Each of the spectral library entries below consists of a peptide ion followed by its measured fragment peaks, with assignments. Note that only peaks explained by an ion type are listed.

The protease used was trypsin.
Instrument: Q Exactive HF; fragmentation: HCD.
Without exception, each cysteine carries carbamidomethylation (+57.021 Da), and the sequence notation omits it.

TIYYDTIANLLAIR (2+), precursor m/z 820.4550
136.076 51 imm Y
175.119 20 y1
185.129 1 internal-IA
187.144 100 a2
197.128 3 b2-H2O
215.139 74 b2
228.134 3 internal-NL
249.157 1 internal-IY-CO
277.152 1 internal-IY
279.096 2 internal-YD
286.176 14 internal-TIA
288.204 7 y2
299.139 28 internal-YY-CO
299.172 4 internal-IAN
312.155 3 internal-DTI-H2O
327.132 10 internal-YY
330.165 2 internal-DTI
359.240 25 y3
360.192 4 b3-H2O
362.132 4 internal-YDT-H2O
378.203 25 b3
380.144 4 internal-YDT
412.256 1 internal-IANL
442.160 17 internal-YYD
472.325 12 y4
543.209 8 internal-YYDT
628.297 1 a5
638.281 3 b5-H2O
656.291 3 b5
699.451 23 y6
704.379 2 y12-H2O²⁺
739.334 4 b6-H2O
753.463 1 y7-NH3
757.340 3 b6
770.488 64 y7
852.415 1 b7-H2O
883.570 25 y8
984.621 28 y9
1081.627 2 y10-H2O
1099.646 53 y10
1262.710 44 y11
1407.774 3 y12-H2O
1425.771 40 y12
Posterior probability: 0.99

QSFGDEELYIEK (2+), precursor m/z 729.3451
101.072 22 a1
120.081 100 imm F
129.102 11 y1-H2O
130.086 10 y1-NH3
136.076 13 imm Y
147.113 22 y1
177.103 2 internal-FG-CO
188.103 14 a2
198.087 20 b2-H2O
199.071 7 b2-NH3
205.097 2 internal-FG
216.098 22 b2
243.135 2 internal-EL
245.076 3 internal-DE
258.145 25 y2-H2O
259.091 3 internal-EE
276.156 34 y2
277.156 7 internal-LY
320.124 13 internal-FGD
345.154 9 b3-H2O
346.139 12 b3-NH3
363.165 7 b3
374.118 3 internal-DEE
389.239 34 y3
403.163 4 b4-NH3
406.196 3 internal-ELY
517.203 9 b5-H2O
518.191 8 b5-NH3
552.302 30 y4
621.799 3 y10²⁺
647.234 4 b6-NH3
665.383 15 y5
720.339 82 precursor-H2O²⁺
775.289 3 b7-H2O
776.276 8 b7-NH3
794.426 15 y6
888.375 8 b8-H2O
889.346 3 b8-NH3
905.459 4 y7-H2O
923.477 27 y7
1038.499 14 y8
1051.439 13 b9-H2O
1052.419 6 b9-NH3
1077.520 3 y9-H2O
1095.524 39 y9
1164.519 4 b10-H2O
1242.586 25 y10
1293.574 4 b11-H2O
1329.615 12 y11
Posterior probability: 0.99

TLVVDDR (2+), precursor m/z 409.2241
112.087 1 imm R-NH3
158.092 1 y1-NH3
175.119 22 y1
185.165 23 internal-LV-CO
187.144 100 a2
213.159 7 internal-LV
215.139 37 b2
290.146 37 y2
314.207 2 b3
405.174 10 y3
504.241 32 y4
603.310 80 y5
716.400 2 y6
Posterior probability: 0.99